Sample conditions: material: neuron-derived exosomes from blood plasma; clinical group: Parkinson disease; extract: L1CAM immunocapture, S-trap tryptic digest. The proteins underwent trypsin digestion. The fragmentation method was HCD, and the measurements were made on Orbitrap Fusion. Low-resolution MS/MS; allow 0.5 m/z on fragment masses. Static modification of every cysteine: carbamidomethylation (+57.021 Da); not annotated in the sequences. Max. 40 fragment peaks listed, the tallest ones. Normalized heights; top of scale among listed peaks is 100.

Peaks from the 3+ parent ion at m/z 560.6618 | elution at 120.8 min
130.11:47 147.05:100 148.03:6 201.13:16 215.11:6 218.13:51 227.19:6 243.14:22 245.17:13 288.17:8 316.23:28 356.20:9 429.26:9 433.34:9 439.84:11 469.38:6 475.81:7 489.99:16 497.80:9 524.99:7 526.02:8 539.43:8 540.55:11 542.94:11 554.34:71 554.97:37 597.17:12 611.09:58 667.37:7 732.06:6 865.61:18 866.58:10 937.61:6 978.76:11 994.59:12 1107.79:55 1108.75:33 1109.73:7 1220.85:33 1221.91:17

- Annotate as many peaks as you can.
  147.05 is y1 | 554.34 is b11 2+ | 611.09 is b12 2+ | 1107.79 is b11 | 218.13 is y2 | 130.11 is y1-NH3 | 1108.75 is b11 13C | 1220.85 is b12 | 865.61 is b9 | 1221.91 is b12 13C | 201.13 is y2-NH3 | 489.99 is b10 2+ | 978.76 is b10 | 866.58 is b9 13C | 433.34 is b9 2+ | 539.43 is b5 | 667.37 is b13 2+ | 732.06 is b14 2+

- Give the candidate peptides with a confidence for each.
  1. IGLVRPGTALELLEAQ - very strong

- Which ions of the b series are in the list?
  b5, b9, b10, b11, b12, b13 and b14.

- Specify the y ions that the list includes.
  y1 and y2.

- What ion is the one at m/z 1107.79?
  That's b11 at m/z 1107.79, in other words the first 11 residues (IGLVRPGTALE), charge 1+.